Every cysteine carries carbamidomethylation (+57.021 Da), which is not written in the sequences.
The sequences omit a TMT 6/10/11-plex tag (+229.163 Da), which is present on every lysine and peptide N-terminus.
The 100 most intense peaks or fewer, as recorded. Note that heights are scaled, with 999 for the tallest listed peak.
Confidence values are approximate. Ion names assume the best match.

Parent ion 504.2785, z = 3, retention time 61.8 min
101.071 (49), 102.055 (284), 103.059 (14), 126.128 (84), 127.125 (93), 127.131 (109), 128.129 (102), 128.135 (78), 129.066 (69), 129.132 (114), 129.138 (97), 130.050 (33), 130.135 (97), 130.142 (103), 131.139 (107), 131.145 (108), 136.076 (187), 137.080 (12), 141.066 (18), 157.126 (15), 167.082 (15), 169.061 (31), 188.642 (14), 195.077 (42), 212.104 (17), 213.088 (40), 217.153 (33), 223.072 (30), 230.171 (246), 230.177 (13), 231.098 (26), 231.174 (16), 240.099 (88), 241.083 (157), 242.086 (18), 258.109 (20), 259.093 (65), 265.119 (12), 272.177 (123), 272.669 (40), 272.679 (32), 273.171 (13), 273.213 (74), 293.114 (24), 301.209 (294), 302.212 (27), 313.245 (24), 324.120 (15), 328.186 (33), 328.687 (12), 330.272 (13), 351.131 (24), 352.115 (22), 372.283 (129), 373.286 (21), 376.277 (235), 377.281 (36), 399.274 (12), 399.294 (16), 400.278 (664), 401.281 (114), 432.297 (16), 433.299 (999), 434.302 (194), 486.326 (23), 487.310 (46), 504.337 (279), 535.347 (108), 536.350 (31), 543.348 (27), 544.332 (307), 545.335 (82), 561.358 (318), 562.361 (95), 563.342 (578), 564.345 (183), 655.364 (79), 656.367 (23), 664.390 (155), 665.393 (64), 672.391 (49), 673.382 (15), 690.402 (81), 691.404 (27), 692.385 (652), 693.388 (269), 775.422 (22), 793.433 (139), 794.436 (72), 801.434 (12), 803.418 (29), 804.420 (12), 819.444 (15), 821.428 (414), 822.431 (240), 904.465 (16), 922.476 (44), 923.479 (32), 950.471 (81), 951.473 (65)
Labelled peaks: y1 +K at 376.277 | y1++ at 188.642 | y2 +G at 433.299 | y2++ at 217.153 | y3 +Q at 561.358 | y4 +E at 690.402 | y5 +E at 819.444 | b1 +A at 301.209 | b2 +V at 400.278 | b3 +Y at 563.342 | b4 +E at 692.385 | b5 +E at 821.428 | b6 +E at 950.471 | y3-H2O at 543.348 | y3-NH3 at 544.332 | y3-NH3++ at 272.669 | y4-H2O at 672.391 | y5-H2O at 801.434 | b5-H2O at 803.418 | a1 at 273.213 | a2 at 372.283 | a3 at 535.347 | a4 at 664.390 | a5 at 793.433 | a6 at 922.476 | int(EE-CO) at 231.098 | int(EQ-H2O) at 240.099 | int(EE-H2O) at 241.083 | int(EQ) at 258.109 | int(EE) at 259.093 | int(YE-CO) at 265.119 | int(YE) at 293.114 | Q immonium at 101.071 | E immonium at 102.055 | Y immonium at 136.076 | whole tag at 230.171 | reporter ion at 126.128 | reporter ion at 127.125 | reporter ion at 127.131 | reporter ion at 128.129 | reporter ion at 128.135 | reporter ion at 129.132 | reporter ion at 129.138 | reporter ion at 130.135 | reporter ion at 130.142 | reporter ion at 131.139 | reporter ion at 131.145 | E immonium M+1 at 103.059 | Y immonium M+1 at 137.080 | whole tag M+1 at 231.174 | int(EE-H2O) M+1 at 242.086 | y3-NH3++ M+1 at 273.171 | b1 M+1 at 302.212 | a2 M+1 at 373.286 | y1 M+1 at 377.281 | b2 M+1 at 401.281 | y2 M+1 at 434.302 | a3 M+1 at 536.350 | y3-NH3 M+1 at 545.335 | y3 M+1 at 562.361 | b3 M+1 at 564.345 | a4 M+1 at 665.393 | y4 M+1 at 691.404 | b4 M+1 at 693.388 | a5 M+1 at 794.436 | b5-H2O M+1 at 804.420 | b5 M+1 at 822.431 | a6 M+1 at 923.479 | b6 M+1 at 951.473
Candidate: AVYEEEQGK
Posterior probability: 99%
Molecular formula: C61[13C]8H109N13[15N]2O22
Error: +3.7 ppm
Matched intensity: 89%
Bond coverage: 8 of 8
Protein: site-specific DNA-methyltransferase (adenine-specific) (Dhaf_3954, B8FSH9)
Location: 44-52
Taxon: Desulfitobacterium hafniense
Observed mass: 1509.814 Da

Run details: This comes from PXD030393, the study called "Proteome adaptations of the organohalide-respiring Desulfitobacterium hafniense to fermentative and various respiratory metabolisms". The sample was prepared from Desulfitobacterium hafniense DCB-2. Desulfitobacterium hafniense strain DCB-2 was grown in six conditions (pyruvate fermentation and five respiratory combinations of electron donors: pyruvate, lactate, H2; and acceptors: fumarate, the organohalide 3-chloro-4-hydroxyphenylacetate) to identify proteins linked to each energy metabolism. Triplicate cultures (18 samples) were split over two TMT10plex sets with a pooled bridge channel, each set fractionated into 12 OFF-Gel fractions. Proteins were proteolysed with trypsin. How were the spectra acquired? On Orbitrap Fusion Lumos, using HCD.